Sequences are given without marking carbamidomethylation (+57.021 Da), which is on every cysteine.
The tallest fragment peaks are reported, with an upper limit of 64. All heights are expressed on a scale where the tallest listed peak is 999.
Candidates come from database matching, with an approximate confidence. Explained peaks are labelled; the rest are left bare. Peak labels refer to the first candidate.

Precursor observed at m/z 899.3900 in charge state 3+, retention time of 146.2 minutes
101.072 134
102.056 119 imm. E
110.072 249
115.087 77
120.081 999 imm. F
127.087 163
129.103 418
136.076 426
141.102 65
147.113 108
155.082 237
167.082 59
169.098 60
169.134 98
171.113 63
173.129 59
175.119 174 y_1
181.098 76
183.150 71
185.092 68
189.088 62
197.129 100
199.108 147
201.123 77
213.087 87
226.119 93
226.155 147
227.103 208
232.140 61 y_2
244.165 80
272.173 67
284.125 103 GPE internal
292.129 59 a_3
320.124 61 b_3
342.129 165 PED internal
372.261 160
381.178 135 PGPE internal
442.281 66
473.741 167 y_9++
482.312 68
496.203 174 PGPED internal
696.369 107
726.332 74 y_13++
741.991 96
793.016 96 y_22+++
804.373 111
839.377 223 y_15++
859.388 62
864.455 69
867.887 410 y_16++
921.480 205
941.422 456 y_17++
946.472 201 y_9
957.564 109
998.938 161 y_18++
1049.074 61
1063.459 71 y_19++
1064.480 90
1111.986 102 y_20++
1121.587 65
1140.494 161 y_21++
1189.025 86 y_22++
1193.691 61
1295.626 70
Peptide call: DGFPGPEDFGPEENFDASEEAARGR
Match confidence: 0.99
Alternative assignments: n/a
Modifications: none
Molecular formula: C115H162N32O44
Monoisotopic mass: 2695.1423 Da
Error: +2.2 ppm
Matched intensity: 47%
Species: Homo sapiens
Observed mass: 2695.148 Da
Stretches of unproven order: D1-F3, P11-E12, E13-D16, A17-R23

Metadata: The material is from Homo sapiens. Recorded for this sample: material: peripheral blood mononuclear cells; treatment: inflammatory stimulation; extract: nuclear proteins; method: Q Exactive LC-MS/MS. Proteolysis was carried out with trypsin. Fragmentation = HCD.